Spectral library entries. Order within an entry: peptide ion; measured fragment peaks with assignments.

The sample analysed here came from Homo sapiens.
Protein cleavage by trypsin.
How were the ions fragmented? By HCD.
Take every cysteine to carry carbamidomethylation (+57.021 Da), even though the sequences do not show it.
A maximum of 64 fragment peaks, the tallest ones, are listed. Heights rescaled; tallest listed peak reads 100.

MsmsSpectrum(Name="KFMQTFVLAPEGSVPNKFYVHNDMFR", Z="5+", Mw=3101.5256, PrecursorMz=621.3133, ions=[(110.072, 19, "H immonium"), (120.081, 77, "F immonium"), (129.102, 28), (136.076, 14, "Y immonium"), (141.102, 8), (157.134, 11), (175.119, 10, "y1"), (185.165, 10, "int. VL-CO"), (199.108, 28, "int. PE-CO"), (199.181, 19), (212.103, 9, "int. PN"), (213.160, 8, "int. VL"), (227.103, 34, "int. PE"), (227.175, 13), (284.124, 17, "int. PEG"), (340.197, 10, "int. PNK"), (353.147, 9), (371.157, 14, "int. PEGS"), (410.182, 19, "y6 2+"), (442.232, 12), (452.215, 14), (453.225, 21, "y3"), (470.226, 18, "int. PEGSV"), (505.988, 9), (506.241, 9), (509.998, 38), (510.247, 52), (565.321, 67), (565.571, 72), (604.633, 10), (614.778, 10, "y9 2+"), (615.288, 9), (618.302, 14, "b5-H2O"), (636.316, 20, "b5"), (647.302, 10, "y16 3+"), (647.641, 13, "y16 3+ M+1"), (658.899, 8), (659.408, 9), (660.913, 11), (662.908, 10), (674.320, 9), (678.836, 11, "y10 2+"), (679.660, 100, "y17 3+"), (682.298, 24, "y5"), (703.337, 27, "y18 3+"), (721.074, 8), (735.849, 10, "y11 2+"), (741.361, 9), (749.395, 13, "int. PNKFYV"), (753.425, 24), (783.383, 46, "b6"), (784.379, 72, "y12 2+"), (819.353, 31, "y6"), (833.909, 9, "y13 2+"), (882.452, 58, "b7"), (905.940, 33, "y15 2+"), (918.423, 16, "y7"), (970.454, 21, "y16 2+"), (995.538, 28, "b8"), (1018.984, 8, "y17 2+"), (1019.482, 16, "y17 2+ M+1"), (1066.567, 8, "b9"), (1081.485, 21, "y8"), (1228.553, 16, "y9")])
ID confidence: secure, 99%

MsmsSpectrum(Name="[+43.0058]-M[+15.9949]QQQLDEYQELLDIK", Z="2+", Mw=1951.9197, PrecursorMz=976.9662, ions=[(101.071, 20, "Q immonium"), (129.066, 10), (129.102, 24, "y1-H2O"), (130.086, 24, "y1-NH3"), (136.076, 14, "Y immonium"), (146.092, 14), (147.113, 58, "y1"), (165.069, 10), (191.048, 63, "b1"), (201.123, 12, "int. LD-CO"), (212.103, 9), (229.118, 10, "int. LD"), (238.082, 10), (239.114, 18), (240.098, 43, "int. QE-H2O"), (245.077, 15, "int. DE"), (255.108, 9, "b2-CH4SO"), (257.124, 46, "int. QQ"), (258.108, 17, "int. QE"), (260.197, 69, "y2"), (276.101, 15), (292.129, 16, "int. YQ"), (302.080, 84, "b2-NH3"), (302.132, 9), (319.107, 37, "b2"), (336.133, 10), (342.202, 15, "int. LLD"), (349.114, 9), (351.130, 11), (358.160, 8, "int. LDE"), (367.172, 13), (368.156, 40), (371.192, 10, "int. QEL"), (375.223, 62, "y3"), (385.182, 19, "int. QQQ"), (404.159, 15), (408.140, 9, "int. DEY"), (413.112, 100), (421.171, 16, "int. EYQ"), (430.139, 37, "b3-NH3"), (447.165, 24, "b3"), (471.244, 8, "int. ELLD"), (488.308, 45, "y4"), (524.145, 23), (532.222, 9), (541.171, 14), (558.197, 19, "b4-NH3"), (575.224, 26, "b4"), (601.391, 35, "y5"), (665.241, 16), (671.282, 13, "b5-NH3"), (688.308, 19, "b5"), (730.434, 22, "y6"), (760.314, 9), (778.324, 20), (858.492, 13, "y7"), (891.409, 14), (1021.556, 24, "y8"), (1150.598, 16, "y9"), (1265.625, 44, "y10"), (1378.709, 30, "y11"), (1489.742, 11, "y12-NH3"), (1506.766, 11, "y12"), (1507.773, 13, "y12 M+1")])
ID confidence: secure, 99%